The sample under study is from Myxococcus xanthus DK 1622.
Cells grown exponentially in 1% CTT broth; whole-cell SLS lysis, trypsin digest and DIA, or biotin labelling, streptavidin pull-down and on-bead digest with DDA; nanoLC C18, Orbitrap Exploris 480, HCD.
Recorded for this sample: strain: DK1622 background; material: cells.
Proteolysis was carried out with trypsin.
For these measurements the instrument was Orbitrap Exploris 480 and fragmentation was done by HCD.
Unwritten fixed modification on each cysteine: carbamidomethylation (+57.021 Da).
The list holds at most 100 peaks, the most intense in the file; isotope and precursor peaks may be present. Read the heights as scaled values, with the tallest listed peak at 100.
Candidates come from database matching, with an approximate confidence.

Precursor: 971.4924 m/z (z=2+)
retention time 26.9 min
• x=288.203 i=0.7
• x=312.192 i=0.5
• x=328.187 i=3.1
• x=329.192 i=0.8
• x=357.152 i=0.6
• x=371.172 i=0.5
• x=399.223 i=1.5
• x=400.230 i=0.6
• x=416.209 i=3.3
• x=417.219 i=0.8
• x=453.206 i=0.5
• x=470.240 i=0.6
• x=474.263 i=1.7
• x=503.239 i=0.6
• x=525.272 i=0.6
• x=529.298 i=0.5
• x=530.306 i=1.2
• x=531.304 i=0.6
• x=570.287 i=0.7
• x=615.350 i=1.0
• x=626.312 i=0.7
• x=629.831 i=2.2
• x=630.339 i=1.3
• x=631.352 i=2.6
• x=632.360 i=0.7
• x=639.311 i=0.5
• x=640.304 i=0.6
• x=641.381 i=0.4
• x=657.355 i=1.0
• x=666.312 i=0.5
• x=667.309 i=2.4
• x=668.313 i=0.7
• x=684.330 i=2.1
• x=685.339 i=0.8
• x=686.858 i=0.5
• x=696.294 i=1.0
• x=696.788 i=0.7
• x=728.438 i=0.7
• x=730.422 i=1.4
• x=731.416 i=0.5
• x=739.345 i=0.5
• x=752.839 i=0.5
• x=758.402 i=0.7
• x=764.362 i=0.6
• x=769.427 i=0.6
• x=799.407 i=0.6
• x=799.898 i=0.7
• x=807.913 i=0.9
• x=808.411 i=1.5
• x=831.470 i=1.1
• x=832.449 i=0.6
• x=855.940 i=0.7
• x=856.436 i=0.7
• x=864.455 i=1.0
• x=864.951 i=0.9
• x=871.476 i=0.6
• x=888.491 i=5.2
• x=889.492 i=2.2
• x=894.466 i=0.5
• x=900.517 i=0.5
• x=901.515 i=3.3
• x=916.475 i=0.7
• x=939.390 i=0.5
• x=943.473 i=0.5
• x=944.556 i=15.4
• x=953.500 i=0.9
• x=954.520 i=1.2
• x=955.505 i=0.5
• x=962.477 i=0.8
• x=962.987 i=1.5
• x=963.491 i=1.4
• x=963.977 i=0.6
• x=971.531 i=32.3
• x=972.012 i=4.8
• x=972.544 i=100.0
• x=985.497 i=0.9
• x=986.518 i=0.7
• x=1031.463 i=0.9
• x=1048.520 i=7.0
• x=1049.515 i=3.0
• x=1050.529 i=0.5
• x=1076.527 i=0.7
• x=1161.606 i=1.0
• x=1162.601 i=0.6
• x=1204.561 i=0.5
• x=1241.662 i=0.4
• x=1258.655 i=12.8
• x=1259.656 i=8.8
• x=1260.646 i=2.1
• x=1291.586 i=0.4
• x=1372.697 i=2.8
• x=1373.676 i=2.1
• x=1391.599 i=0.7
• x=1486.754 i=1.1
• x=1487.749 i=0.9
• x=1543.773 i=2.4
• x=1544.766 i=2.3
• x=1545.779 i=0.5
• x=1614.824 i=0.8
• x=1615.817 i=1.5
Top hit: DVLAGNNPICGTVTNQLR
Estimated probability: 0.99
Explained intensity: 32%
Cleavages seen: 14 of 17
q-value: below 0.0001
Protein's organism: Myxococcus xanthus
Fragment assignments: y(11)+ (1258.655), y(11)+ isotope (1259.656), y(9)+ (1048.520), y(8)+ (888.491), b(3)+ (328.187), y(9)+ isotope (1049.515), y(12)+ (1372.697), y(5)+ (631.352), b(7)-NH3+ (667.309), y(14)+ (1543.773), y(14)+ isotope (1544.766), y(8)+ isotope (889.492), y(11)++ (629.831), b(7)+ (684.330), b(4)+ (399.223), precursor-NH3++ (962.987), y(15)+ isotope (1615.817), y(15)++ isotope (808.411), precursor-NH3++ isotope (963.491), y(6)+ (730.422), y(4)+ (530.306), y(13)+ (1486.754), y(7)+ (831.470), y(16)++ (864.455), y(10)+ (1161.606), y(15)++ (807.913), y(16)++ isotope (864.951), y(13)+ isotope (1487.749), y(15)+ (1614.824), precursor-H2O++ (962.477), b(3)+ isotope (329.192), b(7)+ isotope (685.339), y(5)+ isotope (632.360), y(16)-NH3++ isotope (856.436), y(2)+ (288.203), b(7)-NH3+ isotope (668.313), y(16)-NH3++ (855.940), b(6)+ (570.287), AGNN internal (357.152), y(4)+ isotope (531.304), y(8)-NH3+ (871.476), b(4)+ isotope (400.230), y(10)+ isotope (1162.601), y(15)-NH3++ (799.407), b(8)-NH3+ (764.362), PIC internal (371.172), y(12)++ (686.858), y(14)+ 2nd isotope (1545.779), b(7)-H2O+ (666.312), b(9)+ (894.466)